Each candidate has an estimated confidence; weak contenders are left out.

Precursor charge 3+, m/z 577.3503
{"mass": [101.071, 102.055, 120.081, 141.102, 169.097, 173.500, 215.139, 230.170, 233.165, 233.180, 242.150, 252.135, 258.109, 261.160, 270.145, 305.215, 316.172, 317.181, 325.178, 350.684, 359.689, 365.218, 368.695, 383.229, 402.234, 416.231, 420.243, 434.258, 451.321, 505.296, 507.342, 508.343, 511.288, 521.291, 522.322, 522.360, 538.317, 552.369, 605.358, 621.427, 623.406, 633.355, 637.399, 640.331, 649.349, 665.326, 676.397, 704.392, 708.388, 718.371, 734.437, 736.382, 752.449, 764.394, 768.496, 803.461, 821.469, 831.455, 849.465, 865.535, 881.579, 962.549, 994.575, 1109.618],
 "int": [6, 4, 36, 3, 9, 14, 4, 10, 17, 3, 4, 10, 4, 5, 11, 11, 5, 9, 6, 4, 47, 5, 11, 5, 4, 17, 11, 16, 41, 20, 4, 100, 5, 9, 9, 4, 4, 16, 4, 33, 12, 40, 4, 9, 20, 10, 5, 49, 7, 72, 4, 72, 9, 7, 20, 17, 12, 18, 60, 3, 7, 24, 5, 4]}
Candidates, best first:
* (tmtpro)-TNLESLFLGK(tmtpro) - 0.80
* (tmtpro)-TNELSLFLGK(tmtpro) - 0.15
The order of two neighbouring residues is in doubt.
Precursor neutral mass: 1729.029 Da
Ions assigned for the leading candidate:
m/z 451.321: y1
m/z 508.343: y2
m/z 621.427: y3
m/z 768.496: y4
m/z 881.579: y5
m/z 849.465: b5
m/z 962.549: b6
m/z 1109.618: b7
m/z 831.455: b5-H2O
m/z 821.469: a5
m/z 102.055: immonium E
m/z 120.081: immonium F
m/z 305.215: intact tag

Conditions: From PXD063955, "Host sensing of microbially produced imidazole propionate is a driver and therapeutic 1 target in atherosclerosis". This one is from Mus musculus. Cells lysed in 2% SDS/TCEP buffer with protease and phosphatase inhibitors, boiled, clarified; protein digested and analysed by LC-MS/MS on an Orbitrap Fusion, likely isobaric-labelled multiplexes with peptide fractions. Digestion protease: trypsin. Recorded with HCD fragmentation (instrument: Orbitrap Fusion).